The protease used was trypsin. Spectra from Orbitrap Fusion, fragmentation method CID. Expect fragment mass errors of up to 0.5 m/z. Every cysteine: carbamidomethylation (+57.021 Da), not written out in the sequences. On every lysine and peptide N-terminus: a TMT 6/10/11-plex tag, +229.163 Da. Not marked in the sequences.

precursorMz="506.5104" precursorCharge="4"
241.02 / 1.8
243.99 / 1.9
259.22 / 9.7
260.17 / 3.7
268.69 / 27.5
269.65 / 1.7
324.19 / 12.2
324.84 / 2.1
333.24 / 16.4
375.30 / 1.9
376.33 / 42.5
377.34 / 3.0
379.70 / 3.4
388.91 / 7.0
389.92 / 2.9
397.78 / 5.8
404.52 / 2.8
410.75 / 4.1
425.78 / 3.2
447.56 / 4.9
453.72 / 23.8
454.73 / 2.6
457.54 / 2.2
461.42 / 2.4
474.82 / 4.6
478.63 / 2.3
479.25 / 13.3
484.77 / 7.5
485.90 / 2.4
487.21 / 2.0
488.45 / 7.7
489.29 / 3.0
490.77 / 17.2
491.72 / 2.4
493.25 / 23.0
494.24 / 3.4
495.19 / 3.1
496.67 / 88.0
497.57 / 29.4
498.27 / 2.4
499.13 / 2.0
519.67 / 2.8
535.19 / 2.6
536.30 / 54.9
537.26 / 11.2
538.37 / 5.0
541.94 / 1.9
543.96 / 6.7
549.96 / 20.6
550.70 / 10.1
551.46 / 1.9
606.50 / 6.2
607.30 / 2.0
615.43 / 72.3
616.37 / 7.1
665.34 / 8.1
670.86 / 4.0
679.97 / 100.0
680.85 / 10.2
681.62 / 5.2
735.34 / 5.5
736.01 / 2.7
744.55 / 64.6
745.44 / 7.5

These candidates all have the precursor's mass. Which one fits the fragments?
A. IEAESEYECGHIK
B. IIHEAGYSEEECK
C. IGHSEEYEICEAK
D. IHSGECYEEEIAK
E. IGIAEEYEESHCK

Chosen: B (IIHEAGYSEEECK).

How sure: 0.98
Ion assignments: y2++ at 268.69 | y3++ at 333.24 | y1 at 376.33 | y1 M+1 at 377.34 | y2 at 536.30 | y2 M+1 at 537.26 | b8++ at 550.70 | b9++ at 615.43 | y3 at 665.34 | b10++ at 679.97 | b11++ at 744.55